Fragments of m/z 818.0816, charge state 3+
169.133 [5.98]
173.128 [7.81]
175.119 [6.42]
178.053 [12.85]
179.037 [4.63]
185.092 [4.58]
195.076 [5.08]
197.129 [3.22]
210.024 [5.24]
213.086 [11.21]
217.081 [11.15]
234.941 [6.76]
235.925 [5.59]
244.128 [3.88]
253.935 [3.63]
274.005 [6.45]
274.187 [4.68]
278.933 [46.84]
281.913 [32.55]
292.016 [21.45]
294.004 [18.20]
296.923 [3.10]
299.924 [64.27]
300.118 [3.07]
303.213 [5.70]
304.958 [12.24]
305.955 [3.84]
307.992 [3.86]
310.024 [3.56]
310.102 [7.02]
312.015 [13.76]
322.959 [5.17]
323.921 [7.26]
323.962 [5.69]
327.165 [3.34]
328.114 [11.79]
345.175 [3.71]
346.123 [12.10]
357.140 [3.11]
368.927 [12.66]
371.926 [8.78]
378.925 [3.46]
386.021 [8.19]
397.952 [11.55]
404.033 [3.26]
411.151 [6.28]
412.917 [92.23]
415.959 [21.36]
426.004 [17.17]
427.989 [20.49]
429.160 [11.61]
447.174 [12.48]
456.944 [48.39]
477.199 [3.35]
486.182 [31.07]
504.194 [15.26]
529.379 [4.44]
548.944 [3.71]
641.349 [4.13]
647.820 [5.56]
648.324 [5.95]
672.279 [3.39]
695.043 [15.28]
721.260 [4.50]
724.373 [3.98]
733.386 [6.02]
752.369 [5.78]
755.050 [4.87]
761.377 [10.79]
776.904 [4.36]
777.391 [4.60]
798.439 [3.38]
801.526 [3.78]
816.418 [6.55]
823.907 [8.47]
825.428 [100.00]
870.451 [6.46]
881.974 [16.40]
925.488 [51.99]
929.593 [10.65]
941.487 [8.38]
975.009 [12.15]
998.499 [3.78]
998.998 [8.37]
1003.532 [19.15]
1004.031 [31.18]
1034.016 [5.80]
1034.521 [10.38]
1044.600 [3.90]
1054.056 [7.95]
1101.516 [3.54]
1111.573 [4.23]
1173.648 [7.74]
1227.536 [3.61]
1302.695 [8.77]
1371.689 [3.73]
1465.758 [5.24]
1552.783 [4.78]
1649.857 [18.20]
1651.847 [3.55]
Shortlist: {"[Acetyl]-STDTGVSLPSYEEDQGSKLIRK": "99%"}
Cleavages seen: 16 of 21; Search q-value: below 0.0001; Order not shown by the fragments: S1-T2, G16-K18, R21-K22
Assignments: b2-H2O 213.086; internal GVS 244.128; y2 303.213; b3-H2O 328.114; internal TGVS 345.175; b3 346.123; b4-H2O 429.160; b4 447.174; internal PSYE 477.199; b5-H2O 486.182; b5 504.194; y4 529.379; b7-H2O 672.279; y12-H2O^2+ 724.373; y12^2+ 733.386; y13^2+ 776.904; y7 801.526; y14-H2O^2+ 816.418; y14^2+ 825.428; y15^2+ 881.974; y16^2+ 925.488; y8 929.593; y17^2+ 975.009; y18^2+ 1003.532; y18^2+ 13C 1004.031; y9 1044.600; y19^2+ 1054.056; y20^2+ 1111.573; y10 1173.648; y11 1302.695; y12 1465.758; y13 1552.783; y14 1649.857

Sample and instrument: Organisms in this study: Homo sapiens and Mus musculus. Proteins were cut into peptides with trypsin. Measurements were performed with Q Exactive as the instrument.